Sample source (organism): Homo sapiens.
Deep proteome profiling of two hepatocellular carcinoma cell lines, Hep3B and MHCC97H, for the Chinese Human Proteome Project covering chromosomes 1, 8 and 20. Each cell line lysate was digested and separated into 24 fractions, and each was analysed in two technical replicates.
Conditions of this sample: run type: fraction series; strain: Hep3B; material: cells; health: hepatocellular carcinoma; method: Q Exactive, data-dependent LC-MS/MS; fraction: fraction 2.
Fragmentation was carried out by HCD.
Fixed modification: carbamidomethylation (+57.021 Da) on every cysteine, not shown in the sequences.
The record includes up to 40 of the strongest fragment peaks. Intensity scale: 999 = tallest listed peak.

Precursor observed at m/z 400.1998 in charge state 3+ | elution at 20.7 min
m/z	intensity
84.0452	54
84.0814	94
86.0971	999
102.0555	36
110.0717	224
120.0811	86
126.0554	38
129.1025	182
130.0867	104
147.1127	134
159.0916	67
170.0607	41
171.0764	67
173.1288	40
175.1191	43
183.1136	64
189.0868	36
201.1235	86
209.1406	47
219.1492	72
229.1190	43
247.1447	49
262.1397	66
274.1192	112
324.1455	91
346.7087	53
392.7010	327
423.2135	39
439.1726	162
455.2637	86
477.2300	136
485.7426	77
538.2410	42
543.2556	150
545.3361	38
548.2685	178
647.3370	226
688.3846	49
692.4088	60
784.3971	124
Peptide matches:
  LDWHVANTDK, 0.99
Modifications: none; Matched intensity: 77%; From protein: Transaldolase (TALDO1, P37837); Residues: 194-203; Organism: Homo sapiens; Measured neutral mass: 1197.578 Da
Fragment assignments:
84.0452	54	unassigned
84.0814	94	Imm-K-NH3
86.0971	999	Imm-L/I
102.0555	36	unassigned
110.0717	224	Imm-H
120.0811	86	unassigned
126.0554	38	unassigned
129.1025	182	y1-H2O
130.0867	104	y1-NH3
147.1127	134	y1
159.0916	67	Imm-W
170.0607	41	unassigned
171.0764	67	unassigned
173.1288	40	unassigned
175.1191	43	unassigned
183.1136	64	unassigned
189.0868	36	unassigned
201.1235	86	a2
209.1406	47	unassigned
219.1492	72	unassigned
229.1190	43	b2
247.1447	49	unassigned
262.1397	66	y2
274.1192	112	unassigned
324.1455	91	internal WH
346.7087	53	unassigned
392.7010	327	y7²⁺
423.2135	39	internal WHV
439.1726	162	internal DWH
455.2637	86	unassigned
477.2300	136	y4
485.7426	77	y8²⁺
538.2410	42	internal DWHV
543.2556	150	y9²⁺
545.3361	38	unassigned
548.2685	178	y5
647.3370	226	y6
688.3846	49	unassigned
692.4088	60	unassigned
784.3971	124	y7